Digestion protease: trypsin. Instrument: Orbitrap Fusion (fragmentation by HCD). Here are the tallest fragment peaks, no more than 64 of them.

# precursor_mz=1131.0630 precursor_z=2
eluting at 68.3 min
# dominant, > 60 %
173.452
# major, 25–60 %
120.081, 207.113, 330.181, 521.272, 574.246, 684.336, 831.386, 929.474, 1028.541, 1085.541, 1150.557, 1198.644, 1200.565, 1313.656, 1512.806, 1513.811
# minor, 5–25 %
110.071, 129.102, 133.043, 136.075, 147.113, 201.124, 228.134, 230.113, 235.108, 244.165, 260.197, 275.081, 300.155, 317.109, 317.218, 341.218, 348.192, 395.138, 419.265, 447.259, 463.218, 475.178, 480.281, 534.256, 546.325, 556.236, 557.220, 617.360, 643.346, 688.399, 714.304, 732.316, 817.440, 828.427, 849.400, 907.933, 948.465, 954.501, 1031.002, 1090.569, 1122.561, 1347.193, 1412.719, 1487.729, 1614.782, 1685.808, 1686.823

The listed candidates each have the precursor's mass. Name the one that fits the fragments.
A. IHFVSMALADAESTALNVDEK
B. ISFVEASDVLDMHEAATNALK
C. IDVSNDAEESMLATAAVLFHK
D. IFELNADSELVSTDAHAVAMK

Option B, ISFVEASDVLDMHEAATNALK. Count the b and y ions that match: 2 for A, 20 for B, 1 for C and 1 for D.

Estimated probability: 0.99
Marked peaks: 330.181 -> b3-H2O | 120.081 -> imm(F) | 831.386 -> b8-H2O | 1313.656 -> y12 | 1200.565 -> y11 | 1085.541 -> y10 | 419.265 -> a4 | 129.102 -> y1-H2O | 954.501 -> y9 | 147.113 -> y1 | 1614.782 -> y15 | 260.197 -> y2 | 688.399 -> y7 | 348.192 -> b3 | 1031.002 -> y19²⁺ | 201.124 -> b2 | 1686.823 -> y16 13C | 463.218 -> int SFVE | 849.400 -> b8 | 447.259 -> b4 | 948.465 -> b9 | 1685.808 -> y16 | 817.440 -> y8 | 1412.719 -> y13 | 110.071 -> imm(H) | 617.360 -> y6 | 907.933 -> y17²⁺ | 546.325 -> y5 | 300.155 -> int VEA